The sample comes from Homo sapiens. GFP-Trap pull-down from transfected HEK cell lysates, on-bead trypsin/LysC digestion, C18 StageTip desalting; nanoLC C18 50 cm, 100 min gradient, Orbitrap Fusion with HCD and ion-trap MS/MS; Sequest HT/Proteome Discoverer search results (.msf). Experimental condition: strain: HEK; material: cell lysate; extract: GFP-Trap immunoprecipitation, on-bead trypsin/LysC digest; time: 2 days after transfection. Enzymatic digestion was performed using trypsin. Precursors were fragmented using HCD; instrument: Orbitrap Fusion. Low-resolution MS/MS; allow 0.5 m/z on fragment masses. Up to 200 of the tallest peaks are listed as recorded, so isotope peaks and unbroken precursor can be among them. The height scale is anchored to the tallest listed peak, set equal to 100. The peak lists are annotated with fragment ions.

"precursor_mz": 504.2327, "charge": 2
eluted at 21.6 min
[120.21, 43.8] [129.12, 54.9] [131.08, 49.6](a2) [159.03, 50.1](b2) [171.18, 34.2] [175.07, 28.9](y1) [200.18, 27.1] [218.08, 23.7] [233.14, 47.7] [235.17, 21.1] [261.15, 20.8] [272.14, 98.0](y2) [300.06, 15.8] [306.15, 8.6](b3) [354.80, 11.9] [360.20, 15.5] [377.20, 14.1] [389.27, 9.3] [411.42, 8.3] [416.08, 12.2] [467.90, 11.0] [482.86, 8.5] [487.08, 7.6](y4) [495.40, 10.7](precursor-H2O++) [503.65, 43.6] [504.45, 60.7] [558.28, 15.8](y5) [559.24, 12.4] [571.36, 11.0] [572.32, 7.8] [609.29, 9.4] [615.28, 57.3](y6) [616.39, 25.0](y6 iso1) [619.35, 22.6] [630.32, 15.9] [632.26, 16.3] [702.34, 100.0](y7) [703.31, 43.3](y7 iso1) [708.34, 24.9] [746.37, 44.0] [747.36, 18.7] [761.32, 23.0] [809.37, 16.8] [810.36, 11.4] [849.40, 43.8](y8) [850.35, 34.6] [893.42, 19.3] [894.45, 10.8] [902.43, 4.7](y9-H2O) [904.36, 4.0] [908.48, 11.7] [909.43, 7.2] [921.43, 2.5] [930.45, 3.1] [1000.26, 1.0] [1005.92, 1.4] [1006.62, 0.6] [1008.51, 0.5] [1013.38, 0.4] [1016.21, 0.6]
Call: SAM[Oxidation]SGASQPR
Conf.: 55%
Runners-up: SAFSGGYYR 45%